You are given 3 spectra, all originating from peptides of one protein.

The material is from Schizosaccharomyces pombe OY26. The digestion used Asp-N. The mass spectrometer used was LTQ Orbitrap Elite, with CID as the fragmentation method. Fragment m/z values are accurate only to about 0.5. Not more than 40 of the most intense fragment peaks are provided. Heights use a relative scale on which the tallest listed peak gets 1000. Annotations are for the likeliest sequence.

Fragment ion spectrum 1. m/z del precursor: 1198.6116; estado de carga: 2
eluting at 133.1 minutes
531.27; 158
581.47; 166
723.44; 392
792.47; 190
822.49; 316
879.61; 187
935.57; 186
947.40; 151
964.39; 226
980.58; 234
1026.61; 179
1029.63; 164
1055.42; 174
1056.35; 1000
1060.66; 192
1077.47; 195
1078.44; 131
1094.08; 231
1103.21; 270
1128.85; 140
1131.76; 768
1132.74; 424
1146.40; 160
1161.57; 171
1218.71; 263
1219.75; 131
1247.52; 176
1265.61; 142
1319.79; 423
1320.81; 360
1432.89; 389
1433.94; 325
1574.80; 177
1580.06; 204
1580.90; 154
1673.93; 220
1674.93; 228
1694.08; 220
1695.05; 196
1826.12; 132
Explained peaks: y5 at 581.47, y7 at 723.44, y8 at 822.49, y9 at 935.57, b9-NH3 at 947.40, b9 at 964.39, b10 at 1077.47, b10 13C at 1078.44, y11 at 1131.76, y11 13C at 1132.74, b22(2+) at 1146.40, b11-NH3 at 1161.57, y12 at 1218.71, y12 13C at 1219.75, b12-H2O at 1247.52, b12 at 1265.61, y13 at 1319.79, y13 13C at 1320.81, y14 at 1432.89, y14 13C at 1433.94, b15 at 1574.80, y15 at 1580.06, y15 13C at 1580.90, b16 at 1673.93, b16 13C at 1674.93, y16 at 1694.08, y16 13C at 1695.05
Candidate sequences: {"DGNPSTMNFLTSPVIVAAKIFSS": "near certain"}

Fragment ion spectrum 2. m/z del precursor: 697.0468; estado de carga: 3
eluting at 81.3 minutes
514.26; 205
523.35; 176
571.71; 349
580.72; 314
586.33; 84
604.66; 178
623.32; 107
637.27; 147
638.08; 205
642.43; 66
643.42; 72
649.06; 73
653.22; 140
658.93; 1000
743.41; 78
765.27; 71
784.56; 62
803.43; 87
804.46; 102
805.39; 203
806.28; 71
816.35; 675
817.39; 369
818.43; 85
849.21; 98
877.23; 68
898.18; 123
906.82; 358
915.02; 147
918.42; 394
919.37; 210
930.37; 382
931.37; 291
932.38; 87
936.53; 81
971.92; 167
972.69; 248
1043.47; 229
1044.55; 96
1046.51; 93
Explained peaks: b10(2+) at 580.72, y10(2+) or y5-H2O at 586.33, b11(2+) at 637.27, b6 at 642.43, y17(3+) at 658.93, b13(2+) at 743.41, b7 at 805.39, b7 13C at 806.28, y7 at 816.35, y7 13C at 817.39, b16(2+) at 906.82, b8 at 918.42, b8 13C at 919.37, y8 at 930.37, y8 13C at 931.37, b17(2+) at 971.92, y9 at 1043.47, y9 13C at 1044.55, b9 at 1046.51
Candidate sequences: {"DIRGSLYLKLNPDRVAMQ": "near certain"}

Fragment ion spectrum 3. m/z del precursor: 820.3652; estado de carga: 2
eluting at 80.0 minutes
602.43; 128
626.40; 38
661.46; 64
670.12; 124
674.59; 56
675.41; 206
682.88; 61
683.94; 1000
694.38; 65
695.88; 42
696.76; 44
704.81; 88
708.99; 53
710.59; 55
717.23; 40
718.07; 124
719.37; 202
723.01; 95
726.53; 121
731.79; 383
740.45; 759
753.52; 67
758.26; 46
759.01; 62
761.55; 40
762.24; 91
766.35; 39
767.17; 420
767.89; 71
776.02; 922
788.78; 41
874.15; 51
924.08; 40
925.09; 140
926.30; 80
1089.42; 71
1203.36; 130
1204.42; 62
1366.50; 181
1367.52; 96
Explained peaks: b11(2+) at 602.43, b12(2+) at 683.94, b13(2+) at 740.45, b14(2+) at 776.02, b10 at 1089.42, b11 at 1203.36, b11 13C at 1204.42, b12 at 1366.50, b12 13C at 1367.52
Candidate sequences: {"DAASEVHSEYNYLAA": "near certain"}

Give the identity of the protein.
Aconitase-ribosomal protein bL21m fusion protein (aco2, Q9P7D4).

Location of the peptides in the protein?
DIRGSLYLKLNPDRVAMQ (88-105), DAASEVHSEYNYLAA (323-337), DGNPSTMNFLTSPVIVAAKIFSS (491-513).

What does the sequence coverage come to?
56 of 918 residues; coverage 6%.